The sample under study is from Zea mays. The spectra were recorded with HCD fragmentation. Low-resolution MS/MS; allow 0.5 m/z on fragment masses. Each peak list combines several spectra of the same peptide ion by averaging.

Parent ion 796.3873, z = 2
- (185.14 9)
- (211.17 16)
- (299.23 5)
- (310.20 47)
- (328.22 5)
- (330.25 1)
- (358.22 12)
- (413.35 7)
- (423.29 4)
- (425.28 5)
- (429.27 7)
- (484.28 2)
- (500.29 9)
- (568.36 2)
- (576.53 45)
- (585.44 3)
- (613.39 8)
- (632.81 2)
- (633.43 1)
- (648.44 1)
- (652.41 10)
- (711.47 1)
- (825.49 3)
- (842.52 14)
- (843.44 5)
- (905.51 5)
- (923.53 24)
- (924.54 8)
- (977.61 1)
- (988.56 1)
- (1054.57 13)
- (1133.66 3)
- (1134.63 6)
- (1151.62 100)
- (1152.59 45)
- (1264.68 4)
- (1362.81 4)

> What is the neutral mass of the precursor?
Computed: 1590.760 Da. Method: (m/z − 1.00728) × 2.

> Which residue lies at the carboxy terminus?
Lysine, written K.

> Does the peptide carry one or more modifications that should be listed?
Nope.

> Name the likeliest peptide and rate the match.
ETPLPMEAALNDYK
Match confidence: confident
Runners-up: none found

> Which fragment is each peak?
310.20: y2 | 425.28: y3 | 652.41: y5 | 923.53: y8 | 1054.57: y9 | 1151.62: y10 | 576.53: y10++ | 632.81: y11++ | 328.22: b3 | 905.51: y8-H2O | 1133.66: y10-H2O | 1134.63: y10-NH3 | 423.29: b4-H2O | 413.35: a4 | 924.54: y8 iso1 | 1152.59: y10 iso1